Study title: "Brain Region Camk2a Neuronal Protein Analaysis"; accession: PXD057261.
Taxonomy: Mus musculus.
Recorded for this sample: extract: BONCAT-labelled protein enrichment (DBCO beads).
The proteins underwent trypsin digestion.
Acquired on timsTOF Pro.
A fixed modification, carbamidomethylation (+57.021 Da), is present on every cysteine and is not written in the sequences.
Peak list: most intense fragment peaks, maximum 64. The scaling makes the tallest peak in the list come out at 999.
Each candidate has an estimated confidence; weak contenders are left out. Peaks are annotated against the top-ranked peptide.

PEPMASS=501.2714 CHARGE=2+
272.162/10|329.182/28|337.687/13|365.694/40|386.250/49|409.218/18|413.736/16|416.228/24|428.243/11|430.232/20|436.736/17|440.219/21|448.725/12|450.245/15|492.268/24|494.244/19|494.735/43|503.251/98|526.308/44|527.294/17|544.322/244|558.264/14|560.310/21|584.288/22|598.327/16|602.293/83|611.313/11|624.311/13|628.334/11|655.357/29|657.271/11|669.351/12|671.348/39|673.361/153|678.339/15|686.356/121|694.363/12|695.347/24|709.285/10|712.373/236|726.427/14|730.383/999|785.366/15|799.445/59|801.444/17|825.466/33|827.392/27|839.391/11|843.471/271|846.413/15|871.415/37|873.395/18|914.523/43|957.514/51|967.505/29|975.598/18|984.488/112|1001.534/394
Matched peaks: y4+ (416.23) | y7++ +QSV (365.69) | y8+ +L (843.47) | y9+ +A (914.52) | b3+ +SAL (272.16) | b7+ (673.36) | b8+ +G (730.38) | y8-H2O+ (825.47) | b7-H2O+ (655.36) | b8-H2O+ (712.37) | parent-H2O++ (492.27) | int. LQS (329.18)
ID: SALQSVSGPR 0.95
Mods: none
Theoretical neutral mass: 1000.5302 Da
Share of listed intensity explained: 50%
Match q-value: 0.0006
From protein: Unc13a protein (Unc13a, Q6PE14)
Position in protein: 18-27
Taxon: Mus musculus
Precursor neutral mass: 1000.528 Da
Residues the ladder does not order: Q4-V6, P9-R10